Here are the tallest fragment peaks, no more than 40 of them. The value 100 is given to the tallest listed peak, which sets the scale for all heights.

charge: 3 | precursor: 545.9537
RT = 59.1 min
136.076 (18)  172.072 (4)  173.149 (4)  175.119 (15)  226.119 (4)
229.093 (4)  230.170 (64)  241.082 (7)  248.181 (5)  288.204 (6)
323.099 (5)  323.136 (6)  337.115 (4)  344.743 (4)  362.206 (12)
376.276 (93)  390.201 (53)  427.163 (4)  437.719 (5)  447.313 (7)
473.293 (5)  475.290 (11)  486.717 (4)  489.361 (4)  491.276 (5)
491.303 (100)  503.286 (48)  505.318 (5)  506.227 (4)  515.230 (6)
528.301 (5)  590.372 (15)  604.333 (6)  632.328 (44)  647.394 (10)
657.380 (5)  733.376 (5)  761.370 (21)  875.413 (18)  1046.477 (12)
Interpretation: (+229.16)-C(+57.02)IEENNGVDK(+229.16) (fair, 70%); else (+229.16)-C(+57.02)LEENNGVDK(+229.16) (speculative, 30%)
Observed mass: 1634.839 Da
Ions assigned under the best match:
y2	491.303
y1	376.276
cleaved tag	230.170
b1	390.201
b2	503.286
b3	632.328
b4	761.370
b5	875.413
y3	590.372
a1	362.206
b7	1046.477
a2	475.290
y4	647.394
a3	604.333
a4	733.376
y2-H2O	473.293
int. NN	229.093
int. NG	172.072

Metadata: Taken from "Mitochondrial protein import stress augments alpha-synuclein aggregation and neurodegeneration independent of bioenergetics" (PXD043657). Taxonomy: Mus musculus. The sample: material: spinal cord, Triton X-100 insoluble fraction; extract: 0.5% Triton X-100 insoluble fraction. Digestion: trypsin. Note that the instrument was Orbitrap Fusion Lumos.